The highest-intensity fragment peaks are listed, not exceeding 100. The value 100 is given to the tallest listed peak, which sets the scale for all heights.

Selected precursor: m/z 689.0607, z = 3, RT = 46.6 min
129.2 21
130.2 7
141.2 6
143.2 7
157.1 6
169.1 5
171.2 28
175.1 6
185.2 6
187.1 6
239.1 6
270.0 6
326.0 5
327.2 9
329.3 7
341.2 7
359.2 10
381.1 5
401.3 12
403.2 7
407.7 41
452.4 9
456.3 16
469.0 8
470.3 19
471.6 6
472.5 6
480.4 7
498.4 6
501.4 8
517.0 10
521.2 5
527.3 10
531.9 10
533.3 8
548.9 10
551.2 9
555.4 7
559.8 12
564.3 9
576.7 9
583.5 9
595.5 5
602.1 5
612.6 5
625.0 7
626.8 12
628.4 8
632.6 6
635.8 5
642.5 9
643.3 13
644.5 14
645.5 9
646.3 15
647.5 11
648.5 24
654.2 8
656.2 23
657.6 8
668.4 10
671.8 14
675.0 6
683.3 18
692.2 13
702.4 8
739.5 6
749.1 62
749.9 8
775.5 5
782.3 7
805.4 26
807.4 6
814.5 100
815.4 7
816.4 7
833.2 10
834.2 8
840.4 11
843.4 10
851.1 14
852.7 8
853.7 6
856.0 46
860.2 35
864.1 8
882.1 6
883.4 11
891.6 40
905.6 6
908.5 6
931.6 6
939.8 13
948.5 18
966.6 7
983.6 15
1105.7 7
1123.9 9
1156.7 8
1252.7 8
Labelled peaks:
y1 +R: 175.1
y6: 646.3
y7²⁺ +A: 359.2
y8 +P: 814.5
y8²⁺: 407.7
y11 +DVK: 1156.7
y12²⁺ +K: 643.3
y14²⁺ +PD: 749.1
y15²⁺ +L: 805.4
y16²⁺ +T: 856.0
y17²⁺ +A: 891.6
y19²⁺ +AL: 983.6
y19³⁺: 656.2
b2 +VA: 171.2
b5 +LAT: 456.3
b13²⁺: 675.0
y1-H2O: 157.1
y4-H2O: 470.3
y6-H2O: 628.4
b7-H2O: 648.5
a2: 143.2
prec-H2O³⁺: 683.3
y8 M+1: 815.4
Best hit: VALATLPDKDVKPAGTALER, 0.99
Modified residues: none
Monoisotopic mass: 2064.1579 Da
Matched intensity: 45%
Bond coverage: 12 of 19
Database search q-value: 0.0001
Residues whose order the peaks leave open: P7-D8, D10-K12, G15-E19

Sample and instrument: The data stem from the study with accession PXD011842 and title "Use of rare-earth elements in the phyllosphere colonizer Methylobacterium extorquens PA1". This sample is of Methylorubrum extorquens PA1 origin. Sample conditions: strain: PA1; material: bacterial cells; setting: in planta (Arabidopsis thaliana phyllosphere). enzyme=trypsin. Instrument: Orbitrap Fusion, HCD. Low-resolution MS/MS; allow 0.5 m/z on fragment masses.